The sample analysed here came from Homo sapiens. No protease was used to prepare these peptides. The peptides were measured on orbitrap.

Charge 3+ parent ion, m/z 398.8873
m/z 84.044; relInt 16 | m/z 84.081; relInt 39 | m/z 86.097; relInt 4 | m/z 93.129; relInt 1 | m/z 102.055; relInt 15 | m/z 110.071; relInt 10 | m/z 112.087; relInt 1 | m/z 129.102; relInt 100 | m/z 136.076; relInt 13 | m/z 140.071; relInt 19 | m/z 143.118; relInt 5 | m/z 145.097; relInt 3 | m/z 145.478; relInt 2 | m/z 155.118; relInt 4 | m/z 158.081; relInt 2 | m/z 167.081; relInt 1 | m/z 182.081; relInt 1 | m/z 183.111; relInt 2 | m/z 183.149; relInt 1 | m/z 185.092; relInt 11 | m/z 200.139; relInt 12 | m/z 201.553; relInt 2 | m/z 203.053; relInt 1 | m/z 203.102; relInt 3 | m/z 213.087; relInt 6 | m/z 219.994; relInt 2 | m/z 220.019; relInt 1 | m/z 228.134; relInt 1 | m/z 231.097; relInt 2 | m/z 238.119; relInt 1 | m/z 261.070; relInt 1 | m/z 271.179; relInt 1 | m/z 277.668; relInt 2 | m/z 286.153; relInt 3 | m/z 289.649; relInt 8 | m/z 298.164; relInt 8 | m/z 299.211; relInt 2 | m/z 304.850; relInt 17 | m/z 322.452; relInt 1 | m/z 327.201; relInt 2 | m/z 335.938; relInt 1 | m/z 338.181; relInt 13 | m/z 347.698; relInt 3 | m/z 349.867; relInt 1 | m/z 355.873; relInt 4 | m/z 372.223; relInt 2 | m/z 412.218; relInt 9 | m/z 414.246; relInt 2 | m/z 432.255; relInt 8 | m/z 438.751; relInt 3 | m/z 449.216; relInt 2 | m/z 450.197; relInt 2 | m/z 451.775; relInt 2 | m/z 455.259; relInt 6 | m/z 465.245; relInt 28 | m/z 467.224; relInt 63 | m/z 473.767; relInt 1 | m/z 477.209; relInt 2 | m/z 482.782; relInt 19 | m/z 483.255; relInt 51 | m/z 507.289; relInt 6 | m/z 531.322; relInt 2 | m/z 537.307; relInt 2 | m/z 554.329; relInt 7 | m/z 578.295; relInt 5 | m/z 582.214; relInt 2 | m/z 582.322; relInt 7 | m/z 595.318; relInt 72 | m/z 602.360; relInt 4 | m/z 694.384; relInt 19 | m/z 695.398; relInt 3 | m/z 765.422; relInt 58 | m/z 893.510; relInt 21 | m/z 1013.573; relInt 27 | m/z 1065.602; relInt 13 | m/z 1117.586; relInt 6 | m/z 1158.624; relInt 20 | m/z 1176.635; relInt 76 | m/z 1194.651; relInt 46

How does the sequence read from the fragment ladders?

For the precursor at m/z 398.8873 in charge state 3+, the neutral mass is 1193.640 Da.

y series from the C-terminal end, starting value H2O + H+ (19.018):
y1 182.081: +163.063 = Y
y2 338.181: +156.100 = R
y3 467.224: +129.043 = E
y4 595.318: +128.094 = K
y5 694.384: +99.066 = V
y6 765.422: +71.038 = A
y7 893.510: +128.088 = K
y9 1065.602: +172.092 = perhaps A + T (order unknown)
Subtract the last y ion from the whole peptide (MH+): 129.05 = E

Series: b; read from: N-terminus; start: a proton (1.007):
b2 231.097: +230.090 = perhaps E + T, or M + V (order unknown)
b? 1013.573: +782.476 = a gap, left open
Between the last b ion and the whole peptide (MH+ - H2O): 163.06 = Y

b 231.097 plus y 1065.602 differs from the neutral mass plus two protons by 101.04 = T
b 231.097 plus y 893.510 differs from the neutral mass plus two protons by 71.05 = A

Spectrum assigned to ETAKAVKERY (calc. 1193.640 Da).

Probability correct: 0.99
Annotation: 84.044 (Imm-E-18), 84.081 (Imm-K-17), 102.055 (a1), 112.087 (Imm-R-17), 136.076 (Imm-Y), 182.081 (y1), 200.139 (internal AK), 203.102 (a2), 213.087 (b2-18), 231.097 (b2), 286.153 (internal ER), 289.649 (y4-17(2+)), 298.164 (y4(2+)), 338.181 (y2), 347.698 (y5(2+)), 355.873 (y9(3+)), 372.223 (internal TAKA), 412.218 (b4-18), 414.246 (internal KER), 438.751 (y7-17(2+)), 449.216 (y3-18), 450.197 (y3-17), 467.224 (y3), 482.782 (y8(2+)), 483.255 (b5-18), 507.289 (b9(2+)), 578.295 (y4-17), 582.322 (b6-18), 595.318 (y4), 694.384 (y5), 765.422 (y6), 893.510 (y7), 1013.573 (b9), 1065.602 (y9), 1194.651 (precursor)